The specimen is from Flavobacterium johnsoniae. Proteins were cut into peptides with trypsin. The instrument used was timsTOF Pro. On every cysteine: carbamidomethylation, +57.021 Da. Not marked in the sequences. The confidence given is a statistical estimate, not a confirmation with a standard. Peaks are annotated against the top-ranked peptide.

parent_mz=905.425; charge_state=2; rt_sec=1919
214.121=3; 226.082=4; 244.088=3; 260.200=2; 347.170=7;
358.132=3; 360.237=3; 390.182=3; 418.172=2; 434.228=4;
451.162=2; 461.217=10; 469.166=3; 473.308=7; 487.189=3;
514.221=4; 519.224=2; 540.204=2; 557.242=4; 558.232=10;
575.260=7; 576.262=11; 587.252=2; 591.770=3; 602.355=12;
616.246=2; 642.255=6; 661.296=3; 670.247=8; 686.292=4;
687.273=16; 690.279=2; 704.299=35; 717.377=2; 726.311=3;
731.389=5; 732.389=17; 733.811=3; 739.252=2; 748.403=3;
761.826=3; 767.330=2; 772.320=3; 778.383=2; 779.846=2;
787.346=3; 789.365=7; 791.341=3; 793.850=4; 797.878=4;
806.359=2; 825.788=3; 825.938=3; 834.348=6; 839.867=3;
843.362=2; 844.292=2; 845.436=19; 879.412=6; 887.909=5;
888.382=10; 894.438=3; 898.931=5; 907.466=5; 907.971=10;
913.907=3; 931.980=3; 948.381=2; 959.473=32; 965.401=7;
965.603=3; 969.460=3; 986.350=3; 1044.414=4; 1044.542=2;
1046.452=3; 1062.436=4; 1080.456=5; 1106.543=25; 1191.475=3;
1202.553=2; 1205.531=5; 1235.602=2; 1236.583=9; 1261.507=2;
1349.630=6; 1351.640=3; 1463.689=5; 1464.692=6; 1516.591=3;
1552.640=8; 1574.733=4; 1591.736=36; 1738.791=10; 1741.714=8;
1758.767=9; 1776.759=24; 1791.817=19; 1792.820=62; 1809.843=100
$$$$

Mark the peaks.
260.200 [y2], 473.308 [y4], 602.355 [y5], 731.389 [y6], 845.436 [y7], 959.473 [y8], 1106.543 [y9], 1235.602 [y10], 1349.630 [y11], 1463.689 [y12], 1591.736 [y13], 1738.791 [y14], 347.170 [b3], 461.217 [b4], 575.260 [b5], 704.299 [b6], 965.401 [b8], 1574.733 [y13-NH3], 557.242 [b5-H2O], 558.232 [b5-NH3], 686.292 [b6-H2O], 687.273 [b6-NH3], 834.348 [b7-NH3], 948.381 [b8-NH3], 1062.436 [b9-NH3], 1191.475 [b10-NH3], 1809.843 [precursor], 1464.692 [y12+i]

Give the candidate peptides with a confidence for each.
AFQNNEFNNEENVLK (99%)

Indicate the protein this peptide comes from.
Peptidyl-dipeptidase Dcp (SAMN05444388_103420, A0A1M5LEU0), residues 246 to 260.

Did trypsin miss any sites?
Zero.

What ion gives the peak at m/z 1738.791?
Peak m/z 1738.791 -> y14: the last 14 residues (FQNNEFNNEENVLK), charge 1+.